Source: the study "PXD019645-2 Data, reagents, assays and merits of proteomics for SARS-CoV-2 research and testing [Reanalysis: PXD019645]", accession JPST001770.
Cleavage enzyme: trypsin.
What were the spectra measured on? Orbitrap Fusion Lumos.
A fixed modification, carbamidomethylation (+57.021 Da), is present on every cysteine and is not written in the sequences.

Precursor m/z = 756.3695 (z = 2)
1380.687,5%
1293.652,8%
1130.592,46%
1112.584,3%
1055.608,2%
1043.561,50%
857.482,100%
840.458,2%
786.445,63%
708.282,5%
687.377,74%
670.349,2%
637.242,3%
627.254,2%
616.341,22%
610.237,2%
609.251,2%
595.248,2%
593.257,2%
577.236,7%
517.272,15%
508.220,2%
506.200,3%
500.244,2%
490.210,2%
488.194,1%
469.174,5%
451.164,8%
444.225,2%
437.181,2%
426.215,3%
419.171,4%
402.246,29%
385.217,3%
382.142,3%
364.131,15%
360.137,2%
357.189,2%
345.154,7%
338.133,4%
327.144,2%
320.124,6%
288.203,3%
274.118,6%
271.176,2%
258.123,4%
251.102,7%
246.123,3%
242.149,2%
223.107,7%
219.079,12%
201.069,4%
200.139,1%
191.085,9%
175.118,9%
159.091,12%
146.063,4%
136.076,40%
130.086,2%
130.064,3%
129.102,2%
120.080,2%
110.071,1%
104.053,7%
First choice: MSYSWAVAVDNLR
Confidence: near certain
Elemental formula: C67H102N18O20S
Mass error: +0.4 ppm
Explained intensity: 93%
Cleavages seen: 12 of 12
Observed mass: 1510.724 Da
Order taken from the database: none
Ion assignments:
1380.687,5% = y(12)
1293.652,8% = y(11)
1130.592,46% = y(10)
1112.584,3% = y(10)-H2O
1055.608,2% = ?
1043.561,50% = y(9)
857.482,100% = y(8)
840.458,2% = y(8)-NH3
786.445,63% = y(7)
708.282,5% = b(6)-H2O
687.377,74% = y(6)
670.349,2% = y(6)-NH3
637.242,3% = b(5)-H2O
627.254,2% = ?
616.341,22% = y(5)
610.237,2% = ?
609.251,2% = ?
595.248,2% = ?
593.257,2% = ?
577.236,7% = ?
517.272,15% = y(4)
508.220,2% = int YSWA
506.200,3% = ?
500.244,2% = y(4)-NH3
490.210,2% = ?
488.194,1% = ?
469.174,5% = b(4)
451.164,8% = b(4)-H2O
444.225,2% = int SWAV
437.181,2% = int YSW
426.215,3% = ?
419.171,4% = int YSW-H2O
402.246,29% = y(3)
385.217,3% = y(3)-NH3
382.142,3% = b(3)
364.131,15% = b(3)-H2O
360.137,2% = ?
357.189,2% = int WAV
345.154,7% = int SWA
338.133,4% = int SYS
327.144,2% = int SWA-H2O
320.124,6% = int SYS-H2O
288.203,3% = y(2)
274.118,6% = int SW
271.176,2% = y(2)-NH3
258.123,4% = int WA
251.102,7% = int SY
246.123,3% = int SW-CO
242.149,2% = int AVA
223.107,7% = int SY-CO
219.079,12% = b(2)
201.069,4% = b(2)-H2O
200.139,1% = ?
191.085,9% = a(2)
175.118,9% = y(1)
159.091,12% = immonium W
146.063,4% = ?
136.076,40% = immonium Y
130.086,2% = ?
130.064,3% = ?
129.102,2% = ?
120.080,2% = ?
110.071,1% = ?
104.053,7% = immonium M